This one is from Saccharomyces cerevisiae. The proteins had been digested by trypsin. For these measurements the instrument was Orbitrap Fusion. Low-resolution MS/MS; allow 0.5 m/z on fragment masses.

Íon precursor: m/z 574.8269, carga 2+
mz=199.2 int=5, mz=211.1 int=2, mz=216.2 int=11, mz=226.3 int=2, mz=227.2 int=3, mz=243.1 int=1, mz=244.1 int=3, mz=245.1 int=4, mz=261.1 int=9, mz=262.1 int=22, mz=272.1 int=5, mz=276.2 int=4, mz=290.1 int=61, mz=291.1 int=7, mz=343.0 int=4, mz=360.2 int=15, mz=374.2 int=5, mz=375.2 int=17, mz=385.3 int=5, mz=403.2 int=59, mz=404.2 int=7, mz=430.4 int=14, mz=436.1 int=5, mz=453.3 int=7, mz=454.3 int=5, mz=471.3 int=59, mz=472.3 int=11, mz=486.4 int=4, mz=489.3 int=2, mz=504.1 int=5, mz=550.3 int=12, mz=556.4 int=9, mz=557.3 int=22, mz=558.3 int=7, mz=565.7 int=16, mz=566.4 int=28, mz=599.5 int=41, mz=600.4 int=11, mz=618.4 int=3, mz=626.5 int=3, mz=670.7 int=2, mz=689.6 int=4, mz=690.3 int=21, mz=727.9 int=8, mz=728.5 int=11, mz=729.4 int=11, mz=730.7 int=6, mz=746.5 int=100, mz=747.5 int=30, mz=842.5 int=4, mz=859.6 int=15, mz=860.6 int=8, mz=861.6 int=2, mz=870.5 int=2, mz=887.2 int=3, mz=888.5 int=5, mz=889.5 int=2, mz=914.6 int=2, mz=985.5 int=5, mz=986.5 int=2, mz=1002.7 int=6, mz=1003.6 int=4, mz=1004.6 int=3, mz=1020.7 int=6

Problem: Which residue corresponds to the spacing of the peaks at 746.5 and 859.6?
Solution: For a gap of 113.1, the match is leucine or isoleucine (L/I), with residue mass 113.1.

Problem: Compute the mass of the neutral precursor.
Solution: Neutral mass = 2 × (m/z − 1.00728) = 1147.639 Da.

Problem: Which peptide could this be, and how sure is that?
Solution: (+27.99)-NFLFKPLNK [0.90]

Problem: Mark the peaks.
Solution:
- y2, 261.1
- y4, 471.3
- y5, 599.5
- y6, 746.5
- y7, 859.6
- y7 2+, 430.4
- b2, 290.1
- b3, 403.2
- b4, 550.3
- b7, 888.5
- b8, 1002.7
- y2-H2O, 243.1
- y4-H2O, 453.3
- y7-NH3, 842.5
- b2-H2O, 272.1
- b3-H2O, 385.3
- b7-H2O, 870.5
- b8-NH3, 985.5
- a2, 262.1
- a3, 375.2
- prec-H2O 2+, 565.7
- b3 13C, 404.2
- y4 13C, 472.3
- y5 13C, 600.4
- y6 13C, 747.5
- b7 13C, 889.5
- b8-NH3 13C, 986.5
- b8 13C, 1003.6

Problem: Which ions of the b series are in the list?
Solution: b2, b3, b4, b7 and b8.

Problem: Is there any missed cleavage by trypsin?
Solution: There are none.